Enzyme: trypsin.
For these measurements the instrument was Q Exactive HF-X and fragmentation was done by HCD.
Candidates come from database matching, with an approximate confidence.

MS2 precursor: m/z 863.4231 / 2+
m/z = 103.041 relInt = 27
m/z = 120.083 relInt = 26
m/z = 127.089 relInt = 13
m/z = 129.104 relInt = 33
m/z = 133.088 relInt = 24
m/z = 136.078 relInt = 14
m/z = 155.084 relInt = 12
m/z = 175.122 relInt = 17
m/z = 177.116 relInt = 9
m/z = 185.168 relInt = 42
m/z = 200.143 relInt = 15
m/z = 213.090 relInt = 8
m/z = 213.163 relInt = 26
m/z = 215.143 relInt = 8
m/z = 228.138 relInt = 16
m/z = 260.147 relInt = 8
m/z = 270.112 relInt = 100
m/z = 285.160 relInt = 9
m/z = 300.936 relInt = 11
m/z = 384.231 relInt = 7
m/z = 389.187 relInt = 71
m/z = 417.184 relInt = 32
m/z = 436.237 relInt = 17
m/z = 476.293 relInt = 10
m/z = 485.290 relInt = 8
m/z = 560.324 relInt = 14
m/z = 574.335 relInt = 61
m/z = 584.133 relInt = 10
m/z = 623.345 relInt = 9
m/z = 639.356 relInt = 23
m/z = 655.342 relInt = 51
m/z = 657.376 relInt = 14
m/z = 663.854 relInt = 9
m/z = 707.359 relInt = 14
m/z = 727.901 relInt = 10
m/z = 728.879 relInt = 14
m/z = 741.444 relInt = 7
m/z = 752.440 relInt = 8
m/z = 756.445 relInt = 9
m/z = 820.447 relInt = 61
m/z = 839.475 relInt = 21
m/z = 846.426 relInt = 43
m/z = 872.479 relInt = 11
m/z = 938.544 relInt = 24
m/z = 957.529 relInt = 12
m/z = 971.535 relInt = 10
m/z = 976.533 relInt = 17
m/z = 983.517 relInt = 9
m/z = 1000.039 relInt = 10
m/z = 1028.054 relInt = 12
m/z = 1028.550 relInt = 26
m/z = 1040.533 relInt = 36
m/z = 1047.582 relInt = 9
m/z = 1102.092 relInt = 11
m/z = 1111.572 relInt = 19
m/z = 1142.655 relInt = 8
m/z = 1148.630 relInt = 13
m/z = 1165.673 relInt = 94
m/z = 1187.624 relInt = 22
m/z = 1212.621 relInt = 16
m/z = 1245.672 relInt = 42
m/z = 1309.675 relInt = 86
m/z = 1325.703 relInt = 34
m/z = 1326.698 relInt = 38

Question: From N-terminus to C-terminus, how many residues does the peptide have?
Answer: 17 residues long.

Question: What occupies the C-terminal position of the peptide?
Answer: Arginine [R].

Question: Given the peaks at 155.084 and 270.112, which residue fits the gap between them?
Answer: The interval measures 115.028 and matches aspartate (D), residue mass 115.027.

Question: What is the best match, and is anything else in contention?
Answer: GPDFPTAGYIM[Oxidation]GASGIR, probability 90%

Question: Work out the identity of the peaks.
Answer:
175.122 y1
560.324 y6
707.359 y7
820.447 y8
983.517 y9
1040.533 y10
1111.572 y11
1212.621 y12
1309.675 y13
655.342 y13^2
728.879 y14^2
155.084 b2
270.112 b3
417.184 b4
485.290 y5-18
976.533 y10-64
1148.630 y12-64
1245.672 y13-64
623.345 y13-64^2
127.089 a2
389.187 a4
120.083 imm. F
136.078 imm. Y
Probable second peptide in the scan: VLGNFGGGSVLMKPAAEGSGVTAGGPVR [z=3] - b2 213.163, b4 384.231, y7 657.376, y8 756.445, y11 957.529, y15 1325.703